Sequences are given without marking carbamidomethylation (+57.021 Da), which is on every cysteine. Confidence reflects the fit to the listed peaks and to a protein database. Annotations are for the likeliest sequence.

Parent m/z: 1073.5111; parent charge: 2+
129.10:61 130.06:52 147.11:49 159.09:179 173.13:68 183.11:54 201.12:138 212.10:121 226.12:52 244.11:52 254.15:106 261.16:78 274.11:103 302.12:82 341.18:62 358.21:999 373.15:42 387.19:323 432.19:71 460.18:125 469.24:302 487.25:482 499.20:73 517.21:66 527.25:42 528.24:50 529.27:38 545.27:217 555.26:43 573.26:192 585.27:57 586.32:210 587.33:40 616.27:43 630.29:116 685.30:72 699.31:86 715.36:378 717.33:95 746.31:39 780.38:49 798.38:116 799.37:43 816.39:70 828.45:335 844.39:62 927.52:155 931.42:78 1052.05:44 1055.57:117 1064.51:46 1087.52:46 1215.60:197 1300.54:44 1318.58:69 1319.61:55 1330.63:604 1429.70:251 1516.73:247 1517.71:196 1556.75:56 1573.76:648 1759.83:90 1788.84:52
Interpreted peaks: 358.21 y3, 1573.76 y14, 1330.63 y11, 487.25 y4, 715.36 y6, 828.45 y7, 387.19 b4, 469.24 y4-H2O, 1429.70 y12, 1516.73 y13, 545.27 a5, 586.32 y5, 1215.60 y10, 573.26 b5, 159.09 imm. W, 927.52 y8, 201.12 b2, 460.18 internal SADW, 212.10 internal PN, 1055.57 y9, 798.38 b8-H2O, 630.29 b6, 254.15 b3-H2O, 274.11 internal SAD, 717.33 b7, 1759.83 y15, 699.31 b7-H2O, 302.12 internal DW, 261.16 y2, 931.42 b9, 816.39 b8, 1318.58 b12, 173.13 a2, 341.18 y3-NH3, 129.10 y1-H2O, 183.11 b2-H2O, 244.11 internal WG, 147.11 y1, 1064.51 precursor-H2O 2+, 555.26 b5-H2O, 373.15 internal ADW
Candidates:
  LSADWGSVDCQVLEVEPNK - 0.99
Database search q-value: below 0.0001 | Neutral mass: 2145.008 Da | Order taken from the database: L1-S2, A3-D4

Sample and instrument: Cleaved with trypsin. MS instrument: Orbitrap Exploris 480 | fragmentation: HCD.